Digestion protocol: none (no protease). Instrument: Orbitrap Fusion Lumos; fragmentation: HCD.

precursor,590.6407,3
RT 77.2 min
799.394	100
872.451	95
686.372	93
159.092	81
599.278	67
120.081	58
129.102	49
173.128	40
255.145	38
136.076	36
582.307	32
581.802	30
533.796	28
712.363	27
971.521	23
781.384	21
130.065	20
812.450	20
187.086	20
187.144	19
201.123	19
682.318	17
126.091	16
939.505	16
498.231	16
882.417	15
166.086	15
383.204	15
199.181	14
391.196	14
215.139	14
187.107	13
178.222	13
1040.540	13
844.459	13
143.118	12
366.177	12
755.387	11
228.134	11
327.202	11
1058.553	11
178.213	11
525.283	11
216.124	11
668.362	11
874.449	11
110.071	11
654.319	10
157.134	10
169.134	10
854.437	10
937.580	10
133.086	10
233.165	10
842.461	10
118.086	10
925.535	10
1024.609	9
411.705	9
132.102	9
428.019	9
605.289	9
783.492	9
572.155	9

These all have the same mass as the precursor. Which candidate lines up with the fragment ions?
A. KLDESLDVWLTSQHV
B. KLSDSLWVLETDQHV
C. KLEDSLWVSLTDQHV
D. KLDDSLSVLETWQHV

Best fit: C

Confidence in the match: almost certain, 99%
Fragment annotation:
799.394,y7
872.451,b7
686.372,b6
159.092,imm W
599.278,y5
173.128,internal SL-CO
255.145,y2
712.363,y6
971.521,b8
781.384,y7-H2O
187.144,internal LT-CO
201.123,internal SL
498.231,y4
383.204,y3
391.196,y7-H2O 2+
215.139,internal LT
187.107,internal VS
1040.540,b9-H2O
844.459,a7
366.177,y3-NH3
1058.553,b9
668.362,b6-H2O
110.071,imm H
854.437,b7-H2O
118.086,y1